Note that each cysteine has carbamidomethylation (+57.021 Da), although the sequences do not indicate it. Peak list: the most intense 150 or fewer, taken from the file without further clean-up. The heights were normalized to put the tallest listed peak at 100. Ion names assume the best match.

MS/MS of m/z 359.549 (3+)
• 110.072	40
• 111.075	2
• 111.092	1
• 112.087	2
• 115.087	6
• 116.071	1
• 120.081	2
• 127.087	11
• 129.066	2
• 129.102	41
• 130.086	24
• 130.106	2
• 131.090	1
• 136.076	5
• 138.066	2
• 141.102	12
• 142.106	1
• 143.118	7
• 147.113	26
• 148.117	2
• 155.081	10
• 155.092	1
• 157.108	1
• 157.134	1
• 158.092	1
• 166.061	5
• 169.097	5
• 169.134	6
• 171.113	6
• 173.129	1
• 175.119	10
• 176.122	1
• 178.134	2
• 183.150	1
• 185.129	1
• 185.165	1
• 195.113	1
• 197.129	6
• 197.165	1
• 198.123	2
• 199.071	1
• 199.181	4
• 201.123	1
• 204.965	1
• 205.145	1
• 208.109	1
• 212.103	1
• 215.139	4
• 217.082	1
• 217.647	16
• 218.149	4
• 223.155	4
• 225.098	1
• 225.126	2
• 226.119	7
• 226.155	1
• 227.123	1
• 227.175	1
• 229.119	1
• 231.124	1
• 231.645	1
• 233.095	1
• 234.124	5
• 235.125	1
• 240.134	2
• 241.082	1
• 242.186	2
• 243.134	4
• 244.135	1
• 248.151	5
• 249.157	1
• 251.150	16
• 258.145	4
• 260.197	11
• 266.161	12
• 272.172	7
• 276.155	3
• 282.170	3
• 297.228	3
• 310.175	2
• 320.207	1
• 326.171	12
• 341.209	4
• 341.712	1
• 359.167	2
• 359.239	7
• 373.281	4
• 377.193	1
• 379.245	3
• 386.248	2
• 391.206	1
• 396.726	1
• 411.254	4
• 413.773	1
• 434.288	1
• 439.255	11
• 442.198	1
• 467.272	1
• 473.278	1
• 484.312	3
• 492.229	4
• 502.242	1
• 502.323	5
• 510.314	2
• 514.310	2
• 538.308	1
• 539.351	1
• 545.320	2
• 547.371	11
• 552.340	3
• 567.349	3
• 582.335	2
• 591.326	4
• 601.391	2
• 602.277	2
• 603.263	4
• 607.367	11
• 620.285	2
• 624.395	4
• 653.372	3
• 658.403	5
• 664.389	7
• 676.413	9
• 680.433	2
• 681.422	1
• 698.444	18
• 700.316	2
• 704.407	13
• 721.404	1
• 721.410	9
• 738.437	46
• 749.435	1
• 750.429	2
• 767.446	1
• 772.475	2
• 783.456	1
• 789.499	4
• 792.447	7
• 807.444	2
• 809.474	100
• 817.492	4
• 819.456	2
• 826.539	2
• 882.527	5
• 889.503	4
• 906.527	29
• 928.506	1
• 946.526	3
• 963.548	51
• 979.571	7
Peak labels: y1 +R (175.119) | y2 +P (272.172) | y5 +PVR (624.395) | y6 +G (681.422) | y6(2+) (341.209) | y7 +G (738.437) | y8 +A (809.474) | y9 +P (906.527) | y10 +G (963.548) | b2 +LG (171.113) | y1-H2O (157.108) | y1-NH3 (158.092) | y4-NH3 (510.314) | y5-NH3 (607.367) | y6-NH3 (664.389) | y7-NH3 (721.410) | y8-NH3 (792.447) | y8-NH3(2+) (396.726) | y9-NH3 (889.503) | y10-NH3 (946.526) | a2 (143.118) | int. GGP (212.103) | int. GPA (226.119) | imm R-NH3 (112.087) | y1 13C (176.122) | int. GPA 13C (227.123) | y6(2+) 13C (341.712)
Candidate sequences: {"LGPAGGPVRPR": "99%"}
PTMs: none; Share of listed intensity explained: 38%; Neutral mass: 1075.625 Da

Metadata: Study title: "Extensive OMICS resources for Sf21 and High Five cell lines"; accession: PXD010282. Species in the dataset: Spodoptera frugiperda and Trichoplusia ni. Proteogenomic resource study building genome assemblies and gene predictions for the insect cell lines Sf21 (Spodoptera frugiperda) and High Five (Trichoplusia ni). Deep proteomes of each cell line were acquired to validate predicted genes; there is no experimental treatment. For digestion, trypsin was used. Where isotope peaks gave a fragment's charge, it was converted to its singly charged m/z.